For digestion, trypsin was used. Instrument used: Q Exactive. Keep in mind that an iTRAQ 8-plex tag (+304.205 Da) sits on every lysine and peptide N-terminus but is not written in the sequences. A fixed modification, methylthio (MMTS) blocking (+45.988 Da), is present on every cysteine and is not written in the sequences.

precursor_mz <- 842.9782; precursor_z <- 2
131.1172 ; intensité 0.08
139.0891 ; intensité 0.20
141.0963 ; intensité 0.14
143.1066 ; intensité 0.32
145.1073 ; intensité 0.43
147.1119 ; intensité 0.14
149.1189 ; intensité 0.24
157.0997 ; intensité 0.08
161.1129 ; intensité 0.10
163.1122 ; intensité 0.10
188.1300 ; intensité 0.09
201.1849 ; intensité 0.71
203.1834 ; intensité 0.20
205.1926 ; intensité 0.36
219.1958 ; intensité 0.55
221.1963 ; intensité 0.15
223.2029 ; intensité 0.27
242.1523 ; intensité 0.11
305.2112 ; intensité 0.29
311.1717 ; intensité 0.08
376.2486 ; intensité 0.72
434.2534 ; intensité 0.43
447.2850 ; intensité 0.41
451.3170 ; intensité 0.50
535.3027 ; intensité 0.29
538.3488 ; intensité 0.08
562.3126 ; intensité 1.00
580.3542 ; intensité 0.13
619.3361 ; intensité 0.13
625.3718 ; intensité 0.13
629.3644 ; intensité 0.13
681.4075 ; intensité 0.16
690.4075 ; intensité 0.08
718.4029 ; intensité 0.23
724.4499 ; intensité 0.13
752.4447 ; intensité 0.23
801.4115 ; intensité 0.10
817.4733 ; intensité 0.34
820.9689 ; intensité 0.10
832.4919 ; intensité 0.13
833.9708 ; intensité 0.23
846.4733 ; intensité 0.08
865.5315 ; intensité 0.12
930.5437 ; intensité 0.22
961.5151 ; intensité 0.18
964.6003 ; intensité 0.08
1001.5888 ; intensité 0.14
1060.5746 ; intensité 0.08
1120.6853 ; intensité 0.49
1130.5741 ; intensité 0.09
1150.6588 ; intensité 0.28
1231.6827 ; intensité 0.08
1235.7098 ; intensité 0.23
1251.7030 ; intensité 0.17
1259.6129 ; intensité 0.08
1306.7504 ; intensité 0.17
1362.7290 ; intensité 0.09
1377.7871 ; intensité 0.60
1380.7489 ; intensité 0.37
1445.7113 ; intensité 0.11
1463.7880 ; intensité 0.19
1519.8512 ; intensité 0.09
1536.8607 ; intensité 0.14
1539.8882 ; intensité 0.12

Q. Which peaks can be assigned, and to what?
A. 451.3170 -> y(1), 434.2534 -> b(1), 305.2112 -> cleaved tag, 535.3027 -> b(2), 1150.6588 -> y(8), 833.9708 -> prec-H2O++, 961.5151 -> b(6), 1251.7030 -> y(9), 724.4499 -> y(4), 625.3718 -> y(3), 538.3488 -> y(2), 1060.5746 -> b(7), 846.4733 -> b(5)

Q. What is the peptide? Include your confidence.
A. ETPTIDVSSK
Match confidence: near certain